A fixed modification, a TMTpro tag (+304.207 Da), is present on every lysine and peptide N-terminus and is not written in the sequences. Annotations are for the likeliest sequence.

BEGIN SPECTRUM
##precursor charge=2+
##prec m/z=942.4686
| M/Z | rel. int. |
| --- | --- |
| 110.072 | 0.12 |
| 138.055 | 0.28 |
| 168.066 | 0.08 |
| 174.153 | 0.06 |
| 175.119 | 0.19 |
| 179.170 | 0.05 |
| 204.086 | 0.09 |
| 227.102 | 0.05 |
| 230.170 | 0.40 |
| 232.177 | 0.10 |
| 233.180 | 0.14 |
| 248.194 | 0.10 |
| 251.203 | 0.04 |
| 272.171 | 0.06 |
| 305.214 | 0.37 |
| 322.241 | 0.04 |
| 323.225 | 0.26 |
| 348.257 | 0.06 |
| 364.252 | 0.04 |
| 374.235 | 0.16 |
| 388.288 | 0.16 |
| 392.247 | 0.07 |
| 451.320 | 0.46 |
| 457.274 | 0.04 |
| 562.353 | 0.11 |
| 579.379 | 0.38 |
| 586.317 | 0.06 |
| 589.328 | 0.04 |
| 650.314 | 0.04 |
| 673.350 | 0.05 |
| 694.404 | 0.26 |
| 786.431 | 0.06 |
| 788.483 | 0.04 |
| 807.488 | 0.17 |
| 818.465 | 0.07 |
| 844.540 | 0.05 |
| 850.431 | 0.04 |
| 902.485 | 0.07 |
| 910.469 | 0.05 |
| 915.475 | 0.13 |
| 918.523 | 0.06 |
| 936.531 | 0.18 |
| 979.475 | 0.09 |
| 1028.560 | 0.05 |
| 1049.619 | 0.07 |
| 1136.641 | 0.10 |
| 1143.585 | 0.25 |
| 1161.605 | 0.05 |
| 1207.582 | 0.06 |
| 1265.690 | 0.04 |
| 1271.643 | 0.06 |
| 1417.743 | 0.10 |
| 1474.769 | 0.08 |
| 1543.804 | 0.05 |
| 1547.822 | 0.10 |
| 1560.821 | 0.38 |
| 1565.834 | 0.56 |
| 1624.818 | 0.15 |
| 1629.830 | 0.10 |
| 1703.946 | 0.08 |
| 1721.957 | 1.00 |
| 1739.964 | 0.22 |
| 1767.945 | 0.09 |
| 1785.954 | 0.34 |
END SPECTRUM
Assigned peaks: 451.320 (y1+ +K) | 579.379 (y2+ +Q) | 694.404 (y3+ +D) | 807.488 (y4+ +I) | 936.531 (y5+ +E) | 1049.619 (y6+ +I) | 1136.641 (y7+ +S) | 1265.690 (y8+ +E) | 562.353 (y2-NH3+) | 918.523 (y5-H2O+) | 650.314 (b3-H3PO4+) | 850.431 (b5-H3PO4+) | 979.475 (b6-H3PO4+) | 1207.582 (b8-H3PO4+) | 910.469 (p-CH4SO++) | 305.214 (intact tag)
Peptide candidates: {"S[Phospho]M[Oxidation]ESIEIDQK": 0.99}
Modified residues: phosphorylation on S1 and oxidation on M2
Calculated mass: 1882.9244 Da
Precursor mass error: -1.0 ppm
Intensity explained: 27%
Backbone bonds with an ion: 8 of 9
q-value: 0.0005
Taxon: Homo sapiens
Measured neutral mass: 1882.923 Da
Residues the ladder does not order: S1-M2

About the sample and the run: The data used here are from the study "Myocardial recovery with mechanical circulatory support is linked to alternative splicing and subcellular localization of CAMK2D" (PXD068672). Source organism: Homo sapiens. Experimental condition: material: left ventricular myocardium. Proteins were digested with trypsin. Run on Q Exactive HF-X. Fragments with a clear isotope pattern were recalculated as singly charged ions.